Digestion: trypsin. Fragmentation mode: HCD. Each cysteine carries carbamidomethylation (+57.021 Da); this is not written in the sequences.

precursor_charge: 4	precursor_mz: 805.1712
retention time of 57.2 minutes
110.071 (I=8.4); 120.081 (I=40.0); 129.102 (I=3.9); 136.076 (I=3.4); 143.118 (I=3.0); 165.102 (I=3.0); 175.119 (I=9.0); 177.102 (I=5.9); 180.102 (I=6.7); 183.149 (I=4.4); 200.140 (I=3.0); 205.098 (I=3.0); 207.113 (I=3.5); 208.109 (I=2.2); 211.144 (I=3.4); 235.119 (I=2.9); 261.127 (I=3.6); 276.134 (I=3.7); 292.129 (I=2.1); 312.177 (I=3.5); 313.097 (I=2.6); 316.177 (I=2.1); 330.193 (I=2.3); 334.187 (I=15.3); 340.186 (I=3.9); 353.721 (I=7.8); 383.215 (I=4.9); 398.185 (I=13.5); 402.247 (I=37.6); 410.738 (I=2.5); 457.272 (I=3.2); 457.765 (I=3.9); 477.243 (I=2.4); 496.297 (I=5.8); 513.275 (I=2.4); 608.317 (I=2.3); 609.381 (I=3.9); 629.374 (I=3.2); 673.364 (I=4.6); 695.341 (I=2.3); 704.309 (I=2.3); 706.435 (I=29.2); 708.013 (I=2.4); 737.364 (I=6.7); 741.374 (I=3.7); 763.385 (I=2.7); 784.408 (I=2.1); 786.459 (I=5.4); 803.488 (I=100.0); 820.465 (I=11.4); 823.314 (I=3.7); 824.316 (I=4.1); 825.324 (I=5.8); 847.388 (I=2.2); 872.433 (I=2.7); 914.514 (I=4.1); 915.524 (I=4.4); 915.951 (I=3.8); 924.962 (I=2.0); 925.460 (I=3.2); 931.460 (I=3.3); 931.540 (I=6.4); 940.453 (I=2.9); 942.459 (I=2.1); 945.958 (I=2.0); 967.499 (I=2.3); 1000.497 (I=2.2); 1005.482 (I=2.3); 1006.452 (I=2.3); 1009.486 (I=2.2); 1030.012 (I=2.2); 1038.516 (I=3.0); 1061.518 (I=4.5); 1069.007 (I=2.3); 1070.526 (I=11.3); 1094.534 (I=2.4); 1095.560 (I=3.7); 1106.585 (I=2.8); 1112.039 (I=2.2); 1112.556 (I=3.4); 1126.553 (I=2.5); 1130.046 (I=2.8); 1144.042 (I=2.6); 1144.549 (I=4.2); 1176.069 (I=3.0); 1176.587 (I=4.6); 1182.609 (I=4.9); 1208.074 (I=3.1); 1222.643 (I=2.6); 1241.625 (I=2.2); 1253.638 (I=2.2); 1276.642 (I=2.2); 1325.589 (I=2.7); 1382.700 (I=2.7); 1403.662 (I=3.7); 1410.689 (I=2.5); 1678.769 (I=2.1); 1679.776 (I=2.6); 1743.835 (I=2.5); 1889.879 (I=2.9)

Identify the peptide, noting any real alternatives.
{"LM(ox)HPIEPGDKRPVTSSSFSGFQPPLLAHR": "near certain"}

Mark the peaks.
110.071 immonium H; 120.081 immonium F; 175.119 y1; 177.102 internal GF-CO; 183.149 internal PI-CO; 205.098 internal GF; 211.144 internal PI; 235.119 internal HP; 261.127 b2; 276.134 internal FQ; 292.129 internal FSG; 312.177 y2; 334.187 b3-CH4SO; 340.186 internal PIE; 353.721 y6++; 383.215 y3; 398.185 b3; 402.247 y7++; 457.765 y8-NH3++; 477.243 internal HPIE; 496.297 y4; 608.317 b5; 609.381 y5; 629.374 internal PPLLAH; 673.364 b6-CH4SO; 706.435 y6; 737.364 b6; 786.459 y7-NH3; 803.488 y7; 914.514 y8-NH3; 915.524 y8-NH3 isotope; 915.951 b17-H2O++; 924.962 b17++; 925.460 b17++ isotope; 931.540 y8; 1061.518 b20-H2O++; 1070.526 b20++

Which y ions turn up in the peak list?
y1, y2, y3, y4, y5, y6, y7 and y8.

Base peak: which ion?
m/z: 803.488 | Ion: y7 | Description: the last 7 residues (PPLLAHR), charge 1+

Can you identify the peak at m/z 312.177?
Assignment for m/z 312.177: y2, i.e. the last 2 residues (HR), charge 1+.

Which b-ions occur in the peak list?
b2, b3, b5, b6, b17 and b20.